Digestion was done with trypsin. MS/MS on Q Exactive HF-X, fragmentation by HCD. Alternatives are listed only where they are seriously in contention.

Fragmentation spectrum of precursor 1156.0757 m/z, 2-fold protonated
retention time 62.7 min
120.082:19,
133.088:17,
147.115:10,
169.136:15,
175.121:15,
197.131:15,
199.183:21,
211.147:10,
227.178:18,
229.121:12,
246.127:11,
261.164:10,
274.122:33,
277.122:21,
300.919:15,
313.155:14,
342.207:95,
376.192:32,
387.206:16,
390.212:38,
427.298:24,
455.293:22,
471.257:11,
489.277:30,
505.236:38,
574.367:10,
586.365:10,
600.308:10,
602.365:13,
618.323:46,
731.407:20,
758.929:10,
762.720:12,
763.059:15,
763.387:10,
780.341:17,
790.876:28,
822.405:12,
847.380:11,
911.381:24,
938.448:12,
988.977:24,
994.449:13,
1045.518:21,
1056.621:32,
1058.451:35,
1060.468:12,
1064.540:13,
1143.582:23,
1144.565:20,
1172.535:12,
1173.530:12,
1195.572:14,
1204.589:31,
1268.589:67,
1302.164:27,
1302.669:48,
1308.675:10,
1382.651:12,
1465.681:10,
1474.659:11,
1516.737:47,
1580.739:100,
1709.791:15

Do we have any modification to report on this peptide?
Yes. The peptide carries the following: oxidation on M14.

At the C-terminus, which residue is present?
Arginine (R).

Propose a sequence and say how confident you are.
LIDLFEPTNPIFMM[Oxidation]QDSGAR (prob. 95%)

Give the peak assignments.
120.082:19 [immonium F],
133.088:17 [?],
147.115:10 [?],
169.136:15 [?],
175.121:15 [y1+],
197.131:15 [?],
199.183:21 [a2+],
211.147:10 [internal-PI],
227.178:18 [b2+],
229.121:12 [internal-ID],
246.127:11 [?],
261.164:10 [internal-LF],
274.122:33 [?],
277.122:21 [internal-FE],
300.919:15 [?],
313.155:14 [internal-PTN],
342.207:95 [b3+],
376.192:32 [internal-DLF],
387.206:16 [?],
390.212:38 [y4+],
427.298:24 [a4+],
455.293:22 [b4+],
471.257:11 [?],
489.277:30 [internal-IDLF],
505.236:38 [internal-DLFE],
574.367:10 [a5+],
586.365:10 [?],
600.308:10 [?],
602.365:13 [b5+],
618.323:46 [?],
731.407:20 [b6+],
758.929:10 [?],
762.720:12 [?],
763.059:15 [?],
763.387:10 [?],
780.341:17 [y7+],
790.876:28 [y14++],
822.405:12 [?],
847.380:11 [y8-CH4SO+],
911.381:24 [y8+],
938.448:12 [?],
988.977:24 [?],
994.449:13 [y9-CH4SO+],
1045.518:21 [?],
1056.621:32 [?],
1058.451:35 [y9+],
1060.468:12 [?],
1064.540:13 [?],
1143.582:23 [?],
1144.565:20 [?],
1172.535:12 [?],
1173.530:12 [?],
1195.572:14 [?],
1204.589:31 [y11-CH4SO+],
1268.589:67 [y11+],
1302.164:27 [?],
1302.669:48 [?],
1308.675:10 [?],
1382.651:12 [?],
1465.681:10 [y13-H2O+],
1474.659:11 [?],
1516.737:47 [y14-CH4SO+],
1580.739:100 [y14+],
1709.791:15 [y15+]

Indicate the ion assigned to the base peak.
The ion at m/z 1580.739 is y14+, corresponding to the last 14 residues (PTNPIFMMQDSGAR), charge 1+.